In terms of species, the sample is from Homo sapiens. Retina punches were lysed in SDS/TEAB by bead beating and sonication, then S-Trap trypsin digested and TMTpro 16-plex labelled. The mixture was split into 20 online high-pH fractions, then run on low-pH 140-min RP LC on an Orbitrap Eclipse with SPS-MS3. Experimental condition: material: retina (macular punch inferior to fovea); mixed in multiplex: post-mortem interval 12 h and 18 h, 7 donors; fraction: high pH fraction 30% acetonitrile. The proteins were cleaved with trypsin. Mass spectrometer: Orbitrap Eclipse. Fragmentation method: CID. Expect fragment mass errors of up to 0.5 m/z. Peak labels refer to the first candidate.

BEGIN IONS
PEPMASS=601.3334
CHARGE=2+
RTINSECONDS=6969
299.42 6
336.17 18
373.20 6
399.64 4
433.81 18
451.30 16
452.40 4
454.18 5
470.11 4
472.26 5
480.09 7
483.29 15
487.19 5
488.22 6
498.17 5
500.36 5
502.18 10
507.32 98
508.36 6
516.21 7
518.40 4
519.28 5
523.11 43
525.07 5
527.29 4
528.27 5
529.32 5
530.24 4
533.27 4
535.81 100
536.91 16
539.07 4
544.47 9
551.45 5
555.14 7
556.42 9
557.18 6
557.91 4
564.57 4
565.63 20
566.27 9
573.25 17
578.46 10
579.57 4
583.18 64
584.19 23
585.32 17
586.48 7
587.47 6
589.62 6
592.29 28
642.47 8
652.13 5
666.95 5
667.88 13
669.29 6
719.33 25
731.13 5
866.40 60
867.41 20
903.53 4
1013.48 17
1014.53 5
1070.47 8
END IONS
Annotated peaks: 336.17 (y3 +FGL), 483.29 (y4 +F), 669.29 (y5 +W), 533.27 (b2 +(+304.21)-EV), 719.33 (b3 +W), 866.40 (b4 +F), 1013.48 (b5 +F), 1070.47 (b6 +G), 592.29 (prec-H2O 2+), 867.41 (b4 13C), 1014.53 (b5 13C)
Best hit: (+304.21)-EVWFFGL
Conf.: 99%
Mods: a TMTpro tag on the N-terminus | Formula: C55[13C]7H85N9[15N]2O13 | Theoretical neutral mass: 1200.6504 Da | Precursor error: +1.5 ppm | Bonds covered: 5 of 6 | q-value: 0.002 | Stretches of unproven order: E1-V2